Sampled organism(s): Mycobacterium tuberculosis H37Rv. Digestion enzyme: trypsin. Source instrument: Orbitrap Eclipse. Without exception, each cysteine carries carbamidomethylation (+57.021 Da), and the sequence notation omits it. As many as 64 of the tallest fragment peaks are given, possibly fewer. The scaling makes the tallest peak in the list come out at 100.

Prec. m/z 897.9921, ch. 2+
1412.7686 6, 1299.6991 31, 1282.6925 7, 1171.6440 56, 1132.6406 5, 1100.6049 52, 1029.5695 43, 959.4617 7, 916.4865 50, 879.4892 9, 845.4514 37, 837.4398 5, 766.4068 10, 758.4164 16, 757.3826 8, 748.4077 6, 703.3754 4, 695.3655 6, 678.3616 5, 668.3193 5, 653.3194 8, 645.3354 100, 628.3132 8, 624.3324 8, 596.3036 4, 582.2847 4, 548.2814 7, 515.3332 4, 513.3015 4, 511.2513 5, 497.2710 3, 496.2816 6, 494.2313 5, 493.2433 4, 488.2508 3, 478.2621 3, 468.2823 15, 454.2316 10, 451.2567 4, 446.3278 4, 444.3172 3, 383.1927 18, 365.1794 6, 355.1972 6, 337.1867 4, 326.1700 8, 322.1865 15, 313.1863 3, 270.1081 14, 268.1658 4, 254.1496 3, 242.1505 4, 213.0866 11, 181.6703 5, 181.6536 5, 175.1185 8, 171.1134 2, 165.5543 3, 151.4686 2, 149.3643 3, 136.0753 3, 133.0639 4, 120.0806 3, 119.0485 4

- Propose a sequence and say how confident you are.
  LGPDLQAALASLPPEFR
P(correct): 99%
Alternatives: none close

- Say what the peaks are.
  120.08 -> Imm-F, 171.11 -> b2+, 175.12 -> y1+, 213.09 -> PD internal, 242.15 -> LQ internal, 268.17 -> b3+, 270.11 -> GPD internal, 313.19 -> LQA internal, 322.19 -> y2+, 326.17 -> PDL internal, 355.20 -> a4+, 365.18 -> b4-H2O+, 383.19 -> b4+, 454.23 -> PDLQ internal, 468.28 -> a5+, 478.26 -> b5-H2O+, 496.28 -> b5+, 548.28 -> y4+, 596.30 -> PDLQAA internal, 624.33 -> b6+, 628.31 -> y5-NH3+, 645.34 -> y5+, 695.37 -> b7+, 748.41 -> b8-H2O+, 758.42 -> y6+, 766.41 -> b8+, 845.45 -> y7+, 879.49 -> b9+, 916.49 -> y8+, 1029.57 -> y9+, 1100.60 -> y10+, 1132.64 -> b12-H2O+, 1171.64 -> y11+, 1282.69 -> y12-NH3+, 1299.70 -> y12+, 1412.77 -> y13+